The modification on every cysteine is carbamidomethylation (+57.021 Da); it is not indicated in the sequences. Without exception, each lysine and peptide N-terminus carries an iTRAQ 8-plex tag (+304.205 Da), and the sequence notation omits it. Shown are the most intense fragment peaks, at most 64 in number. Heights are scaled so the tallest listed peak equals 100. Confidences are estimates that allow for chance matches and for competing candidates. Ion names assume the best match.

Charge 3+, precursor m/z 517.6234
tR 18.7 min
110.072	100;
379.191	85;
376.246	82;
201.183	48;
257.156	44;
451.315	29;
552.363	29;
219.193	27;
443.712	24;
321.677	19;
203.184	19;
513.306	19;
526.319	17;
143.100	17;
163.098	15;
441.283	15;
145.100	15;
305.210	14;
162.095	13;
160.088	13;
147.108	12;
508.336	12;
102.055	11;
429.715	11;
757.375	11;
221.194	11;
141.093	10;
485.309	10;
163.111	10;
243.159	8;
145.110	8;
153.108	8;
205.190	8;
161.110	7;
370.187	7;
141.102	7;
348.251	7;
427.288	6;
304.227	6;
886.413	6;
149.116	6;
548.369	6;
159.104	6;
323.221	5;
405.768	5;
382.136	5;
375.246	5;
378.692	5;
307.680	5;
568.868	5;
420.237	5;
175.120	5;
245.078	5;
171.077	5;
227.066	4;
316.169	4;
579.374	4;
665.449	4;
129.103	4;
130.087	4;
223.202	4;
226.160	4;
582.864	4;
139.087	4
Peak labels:
- y1, 451.315
- y1^2, 226.160
- y2, 552.363
- y3, 665.449
- b1, 376.246
- b2, 513.306
- b2^2, 257.156
- b3^2, 321.677
- b4, 757.375
- b4^2, 379.191
- b5, 886.413
- b5^2, 443.712
- b4-H2O^2, 370.187
- a1, 348.251
- a2, 485.309
- EN(+0.98)-H2O internal, 227.066
- EN(+0.98) internal, 245.078
- HEN(+0.98) internal, 382.136
- immonium E, 102.055
- immonium H, 110.072
- cleaved tag, 305.210
Candidate: AHEN(+0.98)EITK
Estimated probability: 0.99
Formula: C53[13C]14H111N17[15N]2O22
Intensity explained: 56%
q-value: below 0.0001
Organism: Homo sapiens
Order not fixed by the main ion series: none

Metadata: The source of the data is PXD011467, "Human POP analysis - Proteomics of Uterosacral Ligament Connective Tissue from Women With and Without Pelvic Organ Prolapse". This one is from Homo sapiens. Sample conditions: material: uterosacral ligament connective tissue. The digest was prepared with trypsin. Run on Q Exactive.